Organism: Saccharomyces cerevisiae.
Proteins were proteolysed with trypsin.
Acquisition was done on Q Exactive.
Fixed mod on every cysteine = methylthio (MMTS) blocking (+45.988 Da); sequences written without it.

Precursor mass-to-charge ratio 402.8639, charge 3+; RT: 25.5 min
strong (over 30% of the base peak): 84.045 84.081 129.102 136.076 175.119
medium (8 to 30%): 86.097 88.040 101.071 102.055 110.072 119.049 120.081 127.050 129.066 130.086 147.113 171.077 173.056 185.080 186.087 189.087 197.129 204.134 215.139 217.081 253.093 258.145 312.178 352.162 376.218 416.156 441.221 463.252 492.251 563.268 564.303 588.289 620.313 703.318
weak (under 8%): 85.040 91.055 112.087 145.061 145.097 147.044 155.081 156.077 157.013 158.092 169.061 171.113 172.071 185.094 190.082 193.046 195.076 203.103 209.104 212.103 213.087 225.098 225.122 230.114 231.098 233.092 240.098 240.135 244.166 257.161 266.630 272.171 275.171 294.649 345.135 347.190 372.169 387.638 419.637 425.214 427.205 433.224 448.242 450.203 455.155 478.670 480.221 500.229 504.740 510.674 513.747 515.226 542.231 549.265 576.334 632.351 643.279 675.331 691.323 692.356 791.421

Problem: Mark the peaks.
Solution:
147.113  y1
275.171  y2
376.218  y3
463.252  y4
564.303  y5
692.356  y6
791.421  y7
416.156  b3
515.226  b4
643.279  b5
129.102  y1-18
130.086  y1-17
257.161  y2-18
258.145  y2-17
675.331  y6-17
513.747  y9-17(2+)
352.162  int(N(+0.98)HV)
480.221  int(N(+0.98)HVQ)
84.045  immonium Q-17
84.081  immonium K-17
101.071  immonium Q
110.072  immonium H
136.076  immonium Y

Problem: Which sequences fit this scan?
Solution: {"YN(+0.98)HVQTSTQK": "good"}